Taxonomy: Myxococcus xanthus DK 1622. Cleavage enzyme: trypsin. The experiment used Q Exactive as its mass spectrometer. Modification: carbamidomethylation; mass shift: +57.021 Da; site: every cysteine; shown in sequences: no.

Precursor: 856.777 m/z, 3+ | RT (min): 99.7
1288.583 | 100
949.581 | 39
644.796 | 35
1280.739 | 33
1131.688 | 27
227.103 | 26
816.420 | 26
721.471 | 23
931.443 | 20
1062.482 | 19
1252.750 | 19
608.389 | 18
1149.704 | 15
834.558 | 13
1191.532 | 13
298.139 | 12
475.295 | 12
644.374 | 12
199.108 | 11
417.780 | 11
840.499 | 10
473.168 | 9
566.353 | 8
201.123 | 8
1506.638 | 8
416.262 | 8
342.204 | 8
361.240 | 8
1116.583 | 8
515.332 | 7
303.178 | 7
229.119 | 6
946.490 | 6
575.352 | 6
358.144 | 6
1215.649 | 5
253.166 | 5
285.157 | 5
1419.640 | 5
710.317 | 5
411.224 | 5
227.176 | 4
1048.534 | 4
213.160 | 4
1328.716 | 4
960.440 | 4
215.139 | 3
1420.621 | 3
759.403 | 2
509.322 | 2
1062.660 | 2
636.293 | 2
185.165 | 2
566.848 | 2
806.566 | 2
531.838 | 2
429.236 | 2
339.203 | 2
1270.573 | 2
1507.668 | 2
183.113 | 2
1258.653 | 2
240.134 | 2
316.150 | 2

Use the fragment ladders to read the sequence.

Converting the precursor at m/z 856.777 (3+) to neutral mass gives 2567.309 Da.

y series from the C-terminal end, starting value H2O + H+ (19.018):
y2 303.178: +284.160 = a gap that may be Q + R (this step gives no order)
y3 416.262: +113.084 = L/I
y4 515.332: +99.070 = V
y5 644.374: +129.042 = E
y6 759.403: +115.029 = D
y7 816.420: +57.017 = G
y8 931.443: +115.023 = D
y9 1062.482: +131.039 = M
y10 1191.532: +129.050 = E
y11 1288.583: +97.051 = P
y12 1419.640: +131.057 = M
Step from the final y ion to the whole peptide (MH+): 1148.68 = a stretch of undetermined residues

Start at 1.007 (a proton) and follow the b series from the N-terminus:
b ion 509.322: +508.315 = a stretch of undetermined residues
b ion 608.389: +99.067 = V
b ion 721.471: +113.082 = L/I
b ion 834.558: +113.087 = L/I
b ion 949.581: +115.023 = D
b ion 1062.660: +113.079 = L/I
b ion 1149.704: +87.044 = S
b ion 1280.739: +131.035 = M

The steps fix <gap 508.315>VLLDLSMPEMDGDEVL<gap 284.160>, where a mass stands for residues that they leave open. L is written for L/I.

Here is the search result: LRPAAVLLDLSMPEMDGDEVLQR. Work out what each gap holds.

LRPAA accounts for the 508.315 gap (calc. 508.312).
QR accounts for the 284.160 gap (calc. 284.160).
Whole peptide: calculated 2567.309 Da, measured 2567.309.

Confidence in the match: 0.99
Marked peaks: 183.113: int LS-H2O, 185.165: int VL-CO, 199.108: int PE-CO, 201.123: int LS, 213.160: int VL, 227.103: int PE, 227.176: int LL, 229.119: int LD, 240.134: int PAA, 253.166: b2-NH3, 298.139: int DLS-H2O, 303.178: y2, 316.150: int DLS, 339.203: int PAAV, 342.204: int LLD, 358.144: int MPE, 361.240: b7²⁺, 416.262: y3, 417.780: b8²⁺, 429.236: int LDLS, 473.168: int PEMD, 475.295: b9²⁺, 509.322: b5, 515.332: y4, 531.838: b10²⁺, 566.353: b11-H2O²⁺, 575.352: b11²⁺, 608.389: b6, 644.374: y5, 644.796: y11²⁺, 710.317: y12²⁺, 721.471: b7, 759.403: y6, 806.566: a8, 816.420: y7, 834.558: b8, 931.443: y8, 949.581: b9, 1062.482: y9, 1062.660: b10, 1131.688: b11-H2O, 1149.704: b11, 1191.532: y10, 1252.750: a12, 1270.573: y11-H2O, 1280.739: b12, 1288.583: y11, 1419.640: y12